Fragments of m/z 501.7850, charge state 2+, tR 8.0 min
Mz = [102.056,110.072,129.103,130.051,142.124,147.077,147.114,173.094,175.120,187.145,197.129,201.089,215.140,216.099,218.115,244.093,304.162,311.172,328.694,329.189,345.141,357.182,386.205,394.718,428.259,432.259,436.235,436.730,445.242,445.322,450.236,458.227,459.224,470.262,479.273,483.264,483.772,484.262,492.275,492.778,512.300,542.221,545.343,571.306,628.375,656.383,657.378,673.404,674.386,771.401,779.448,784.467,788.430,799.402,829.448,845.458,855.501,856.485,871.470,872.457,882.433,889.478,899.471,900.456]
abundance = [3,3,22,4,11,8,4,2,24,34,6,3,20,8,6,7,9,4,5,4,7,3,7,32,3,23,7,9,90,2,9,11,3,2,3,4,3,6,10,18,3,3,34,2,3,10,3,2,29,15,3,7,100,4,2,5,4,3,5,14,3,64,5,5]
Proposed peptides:
  ITNEIKER (prob. 99%)
Elemental formula: C42H75N13O15
Calculated monoisotopic mass: 1001.5506 Da
Cleavages seen: 7 of 7
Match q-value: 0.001
Precursor neutral mass: 1001.555 Da
Termini: one end was not made by the enzyme
Annotation:
102.056: imm(E)
175.120: y1
187.145: a2
197.129: b2-H2O
215.140: b2
216.099: internal-TN
244.093: internal-NE
304.162: y2
311.172: b3-H2O
328.694: y5-H2O++
345.141: internal-TNE
386.205: y6-NH3++
394.718: y6++
432.259: y3
436.235: y7-H2O++
436.730: y7-NH3++
445.242: y7++
458.227: b4
492.778: parent-H2O++
545.343: y4
571.306: b5
674.386: y5
771.401: y6-NH3
788.430: y6
871.470: y7-H2O
872.457: y7-NH3
889.478: y7

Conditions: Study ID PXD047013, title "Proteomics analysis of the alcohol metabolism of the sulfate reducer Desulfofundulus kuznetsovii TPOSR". The sample was taken from Desulfofundulus sp. TPOSR. Experimental condition: strain: TPOSR (DSM 110707); genome: GCF_011393055.1; material: cells; treatment: methanol (20 mM) as electron donor; time: mid-exponential phase. Enzyme: trypsin. Recorded with HCD fragmentation (instrument: Orbitrap Exploris 480).